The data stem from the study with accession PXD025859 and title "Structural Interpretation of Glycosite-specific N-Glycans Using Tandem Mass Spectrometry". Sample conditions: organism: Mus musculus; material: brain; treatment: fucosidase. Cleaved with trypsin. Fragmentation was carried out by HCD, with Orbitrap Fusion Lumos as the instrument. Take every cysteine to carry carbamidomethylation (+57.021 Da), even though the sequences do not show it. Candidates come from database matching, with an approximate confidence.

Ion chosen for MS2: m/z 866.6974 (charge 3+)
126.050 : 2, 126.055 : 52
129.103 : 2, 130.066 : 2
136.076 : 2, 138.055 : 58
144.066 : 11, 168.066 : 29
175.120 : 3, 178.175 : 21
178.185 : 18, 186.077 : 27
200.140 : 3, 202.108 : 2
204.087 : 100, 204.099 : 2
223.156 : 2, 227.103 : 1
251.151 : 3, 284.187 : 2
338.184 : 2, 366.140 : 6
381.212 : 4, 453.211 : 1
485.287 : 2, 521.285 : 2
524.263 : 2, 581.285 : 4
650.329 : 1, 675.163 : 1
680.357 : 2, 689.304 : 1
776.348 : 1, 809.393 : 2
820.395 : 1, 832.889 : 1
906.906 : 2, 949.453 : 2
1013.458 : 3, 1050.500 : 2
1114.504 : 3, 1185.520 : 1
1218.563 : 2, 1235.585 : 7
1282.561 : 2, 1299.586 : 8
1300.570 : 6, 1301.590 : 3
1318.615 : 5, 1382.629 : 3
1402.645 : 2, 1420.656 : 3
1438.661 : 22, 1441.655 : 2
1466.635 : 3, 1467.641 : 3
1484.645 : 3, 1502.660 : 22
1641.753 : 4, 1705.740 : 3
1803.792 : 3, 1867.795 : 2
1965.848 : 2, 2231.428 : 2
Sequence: NATGM(ox)EVGWYR carrying about 1298 Da of N-glycan of unsettled composition (90%)
Peak labels: 136.076 [immonium Y], 138.055 [HexNAc fragment oxonium], 144.066 [HexNAc fragment oxonium], 168.066 [HexNAc-2H2O oxonium], 175.120 [y1], 186.077 [HexNAc-H2O oxonium], 204.087 [HexNAc oxonium], 338.184 [y2], 366.140 [HexHexNAc oxonium], 524.263 [y3], 581.285 [y4], 680.357 [y5], 809.393 [y6], 949.453 [y8-CH4SO], 1013.458 [y8], 1050.500 [y9-CH4SO], 1114.504 [y9], 1299.586 [Y0], 1502.660 [Y1], 1705.740 [Y2], 1867.795 [Y3]